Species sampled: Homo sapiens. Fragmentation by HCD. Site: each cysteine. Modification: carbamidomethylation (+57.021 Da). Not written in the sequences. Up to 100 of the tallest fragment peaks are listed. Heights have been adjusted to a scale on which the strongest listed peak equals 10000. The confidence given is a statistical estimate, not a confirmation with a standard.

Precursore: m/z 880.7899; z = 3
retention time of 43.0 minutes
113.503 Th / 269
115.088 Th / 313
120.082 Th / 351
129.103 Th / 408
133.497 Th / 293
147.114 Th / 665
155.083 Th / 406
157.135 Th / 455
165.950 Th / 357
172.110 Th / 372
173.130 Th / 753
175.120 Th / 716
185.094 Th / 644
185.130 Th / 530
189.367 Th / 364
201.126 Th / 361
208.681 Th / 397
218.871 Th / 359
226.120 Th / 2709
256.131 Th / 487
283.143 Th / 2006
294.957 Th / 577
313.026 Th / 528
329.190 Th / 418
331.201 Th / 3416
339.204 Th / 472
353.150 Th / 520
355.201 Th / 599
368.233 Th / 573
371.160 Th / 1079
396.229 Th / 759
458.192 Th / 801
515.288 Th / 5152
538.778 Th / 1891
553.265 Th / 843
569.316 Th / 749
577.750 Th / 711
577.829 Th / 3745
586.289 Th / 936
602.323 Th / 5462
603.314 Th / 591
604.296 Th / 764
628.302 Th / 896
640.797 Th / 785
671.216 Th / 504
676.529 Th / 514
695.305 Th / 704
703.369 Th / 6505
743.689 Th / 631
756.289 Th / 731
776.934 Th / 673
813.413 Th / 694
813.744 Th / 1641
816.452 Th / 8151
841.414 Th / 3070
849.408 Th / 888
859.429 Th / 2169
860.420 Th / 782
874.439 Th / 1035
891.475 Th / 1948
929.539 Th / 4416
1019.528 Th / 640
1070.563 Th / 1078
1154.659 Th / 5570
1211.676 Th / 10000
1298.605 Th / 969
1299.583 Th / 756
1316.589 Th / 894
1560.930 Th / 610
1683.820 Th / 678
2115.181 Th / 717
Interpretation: ALTSGSSPSAPASDSIGPQILTSPSPSK
Match confidence: very likely, 90%
Molecular formula: C112H186N30O43
Precursor mass error: +7.1 ppm
Intensity explained: 74%
Neutral mass: 2639.348 Da
Order not shown by the fragments: A1-L2, T3-S7, P8-A10, P11-I16, P18-Q19, P24-S25, P26-S27
Identified fragments:
147.114	y1
331.201	y3
515.288	y5
602.323	y6
703.369	y7
816.452	y8
929.539	y9
1154.659	y11
577.829	y11(2+)
1211.676	y12
891.475	y18(2+)
185.130	b2
604.296	b7
859.429	b10
129.103	y1-H2O
569.316	y11-NH3(2+)
355.201	b4-H2O
586.289	b7-H2O
841.414	b10-H2O
1298.605	b15-H2O
157.135	a2
155.083	internal GP
173.130	internal SI-CO
185.094	internal SP
201.126	internal SI
226.120	internal PQ
256.131	internal PSA
283.143	internal GPQ
339.204	internal PQI
371.160	internal PASD
396.229	internal IGPQ
458.192	internal PASDS